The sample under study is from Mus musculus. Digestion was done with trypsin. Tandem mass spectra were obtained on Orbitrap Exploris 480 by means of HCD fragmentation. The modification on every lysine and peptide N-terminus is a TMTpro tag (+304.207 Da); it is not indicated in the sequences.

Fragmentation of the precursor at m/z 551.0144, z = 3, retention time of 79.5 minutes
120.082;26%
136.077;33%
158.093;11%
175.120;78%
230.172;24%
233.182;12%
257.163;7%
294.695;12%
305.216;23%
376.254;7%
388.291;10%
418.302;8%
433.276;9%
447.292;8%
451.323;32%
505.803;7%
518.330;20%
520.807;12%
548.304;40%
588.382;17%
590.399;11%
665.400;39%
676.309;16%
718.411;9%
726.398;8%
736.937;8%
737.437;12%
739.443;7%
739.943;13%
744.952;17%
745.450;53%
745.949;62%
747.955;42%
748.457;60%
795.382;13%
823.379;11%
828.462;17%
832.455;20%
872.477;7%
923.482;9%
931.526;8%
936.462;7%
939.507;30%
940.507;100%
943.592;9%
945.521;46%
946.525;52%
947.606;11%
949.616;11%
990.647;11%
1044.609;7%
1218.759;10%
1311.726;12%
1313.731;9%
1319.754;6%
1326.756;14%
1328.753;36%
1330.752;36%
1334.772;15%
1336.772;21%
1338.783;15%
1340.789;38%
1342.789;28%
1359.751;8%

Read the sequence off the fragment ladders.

Precursor record: m/z 551.0144 | charge 3+ | neutral mass 1650.021 Da.

From a start of water plus a proton (19.018), the y ions read from the C-terminal end:
y1 175.120: +156.102 = R
y(n) 990.647: +815.527 = a gap (residues unknown)
y(n) 1218.759: +228.112 = a gap that could be D + L/I, or E + V, or M + P
MH+ exceeds the last y ion by 432.27, corresponding to Q with the terminal +304.21

Reading from the N-terminal end, the b series starts at a proton (1.007):
b1 433.276: +432.269 = Q with the terminal +304.21
b2 548.304: +115.028 = D
b4 718.411: +170.107 = a gap that could be A + V, or G + L/I
b5 832.455: +114.044 = N
b6 931.526: +99.071 = V
b7 1044.609: +113.083 = L/I
Final b -> MH+ less water: 588.41 = a gap that could be K(+304.21) + R

Joining the ladders at b 548.304 and y 990.647: 113.08 = L/I
Joining the ladders at b 718.411 and y 990.647: 57.02 = G
Joining the ladders at b 1044.609 and y 175.120: 432.31 = K(+304.21)

Peptide: QDIGNVIKR | calculated mass: 1650.007 Da. Note that the steps do not separate L from I.

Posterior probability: 0.99
Identified fragments: 158.093 (y1-NH3); 175.120 (y1); 305.216 (tag ion); 433.276 (b1); 548.304 (b2); 590.399 (y2-NH3); 718.411 (b4); 832.455 (b5); 931.526 (b6); 990.647 (y6); 1044.609 (b7); 1218.759 (y8)